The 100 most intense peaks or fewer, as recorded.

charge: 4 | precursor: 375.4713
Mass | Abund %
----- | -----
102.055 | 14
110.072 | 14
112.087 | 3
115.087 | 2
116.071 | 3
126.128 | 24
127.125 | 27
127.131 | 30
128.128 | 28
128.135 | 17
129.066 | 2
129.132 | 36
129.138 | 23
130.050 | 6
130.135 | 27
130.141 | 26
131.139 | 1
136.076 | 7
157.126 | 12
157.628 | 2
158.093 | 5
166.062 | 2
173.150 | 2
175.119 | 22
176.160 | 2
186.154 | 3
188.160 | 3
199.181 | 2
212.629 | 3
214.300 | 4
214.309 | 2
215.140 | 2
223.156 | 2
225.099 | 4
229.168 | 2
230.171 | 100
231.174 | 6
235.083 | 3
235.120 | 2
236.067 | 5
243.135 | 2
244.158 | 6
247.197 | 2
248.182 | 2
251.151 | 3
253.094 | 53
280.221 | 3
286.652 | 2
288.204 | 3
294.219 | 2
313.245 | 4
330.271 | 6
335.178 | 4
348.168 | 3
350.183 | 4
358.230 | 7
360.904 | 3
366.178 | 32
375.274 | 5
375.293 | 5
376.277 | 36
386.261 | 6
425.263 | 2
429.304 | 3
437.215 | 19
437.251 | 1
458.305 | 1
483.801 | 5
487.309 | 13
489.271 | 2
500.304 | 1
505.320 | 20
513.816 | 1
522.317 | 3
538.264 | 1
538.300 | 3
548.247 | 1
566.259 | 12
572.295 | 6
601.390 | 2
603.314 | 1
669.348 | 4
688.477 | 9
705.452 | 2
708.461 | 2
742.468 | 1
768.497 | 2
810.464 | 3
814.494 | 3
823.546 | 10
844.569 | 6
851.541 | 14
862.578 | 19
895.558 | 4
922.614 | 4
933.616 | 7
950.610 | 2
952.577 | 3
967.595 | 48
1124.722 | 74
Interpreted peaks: 505.320 [y2 +EK[TMT6plex]] | 862.578 [y3 +K[TMT6plex]] | 933.616 [y4 +A] | 253.094 [b2 +DH] | 366.178 [b3 +L] | 437.215 [b4 +A] | 566.259 [b5 +E] | 487.309 [y2-H2O] | 244.158 [y2-H2O++] | 844.569 [y3-H2O] | 458.305 [y4-H2O++] | 235.083 [b2-H2O] | 348.168 [b3-H2O] | 548.247 [b5-H2O] | 489.271 [b7-NH3++] | 225.099 [a2] | 538.264 [a5] | 102.055 [immonium E] | 110.072 [immonium H] | 230.171 [tag ion] | 126.128 [reporter ion] | 127.125 [reporter ion] | 127.131 [reporter ion] | 128.128 [reporter ion] | 128.135 [reporter ion] | 129.132 [reporter ion] | 129.138 [reporter ion] | 130.135 [reporter ion] | 130.141 [reporter ion] | 131.139 [reporter ion] | 231.174 [tag ion M+1]
Best candidate: DHLAEAK[TMT6plex]EK[TMT6plex], probability 99%
Modified residues: a TMT 6/10/11-plex tag on K7 and a TMT 6/10/11-plex tag on K9 | Elemental formula: C60[13C]8H113N15[15N]2O20 | Organism: Homo sapiens | Precursor neutral mass: 1497.856 Da | Order not fixed by the main ion series: D1-H2, E8-K9

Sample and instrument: The sample originates from Homo sapiens. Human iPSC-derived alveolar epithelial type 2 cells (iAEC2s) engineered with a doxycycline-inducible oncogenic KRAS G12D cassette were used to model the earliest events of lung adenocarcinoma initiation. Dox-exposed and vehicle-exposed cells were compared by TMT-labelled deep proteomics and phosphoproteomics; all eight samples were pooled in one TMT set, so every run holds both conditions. Recorded for this sample: strain: iPSC line with NKX2-1 GFP and SFTPC tdTomato reporters; material: iPSC-derived alveolar epithelial type 2 cells; genotype: doxycycline-inducible KRAS G12D in AAVS1; extract: whole proteome; tmt mix: doxycycline vs vehicle. The digesting enzyme was trypsin. Mass spectrometer used: Q Exactive HF-X. Where isotope peaks gave a fragment's charge, it was converted to its singly charged m/z.